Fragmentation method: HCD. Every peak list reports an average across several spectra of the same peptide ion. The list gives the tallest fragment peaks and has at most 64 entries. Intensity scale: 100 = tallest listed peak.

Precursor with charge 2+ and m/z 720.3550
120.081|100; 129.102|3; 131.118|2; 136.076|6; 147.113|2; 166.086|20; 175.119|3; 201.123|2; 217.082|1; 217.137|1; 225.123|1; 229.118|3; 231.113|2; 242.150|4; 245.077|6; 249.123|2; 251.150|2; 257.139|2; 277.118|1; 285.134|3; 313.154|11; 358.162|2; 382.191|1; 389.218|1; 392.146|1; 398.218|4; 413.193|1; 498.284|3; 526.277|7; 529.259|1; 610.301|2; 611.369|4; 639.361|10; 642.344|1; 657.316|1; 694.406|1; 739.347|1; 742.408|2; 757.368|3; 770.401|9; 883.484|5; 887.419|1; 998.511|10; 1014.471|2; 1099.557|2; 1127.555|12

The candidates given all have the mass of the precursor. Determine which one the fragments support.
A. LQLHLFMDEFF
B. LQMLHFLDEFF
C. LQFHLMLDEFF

Best fit: C

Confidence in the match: 0.99
Fragment ions: y1 = 166.086, y2 = 313.154, b2 = 242.150, b3 = 389.218, b4 = 526.277, b5 = 639.361, b6 = 770.401, b7 = 883.484, b8 = 998.511, b9 = 1127.555, b2-NH3 = 225.123, a4 = 498.284, a5 = 611.369, a6 = 742.408, a9 = 1099.557, internal-LD-CO = 201.123, internal-DE-CO = 217.082, internal-LD = 229.118, internal-DE = 245.077, internal-EF-CO = 249.123, internal-HL = 251.150, internal-FH-CO = 257.139, internal-EF = 277.118, internal-FH = 285.134, internal-LDE = 358.162, internal-HLM = 382.191, internal-DEF = 392.146, internal-FHL = 398.218, internal-QFH = 413.193, internal-FHLM = 529.259, Imm-F = 120.081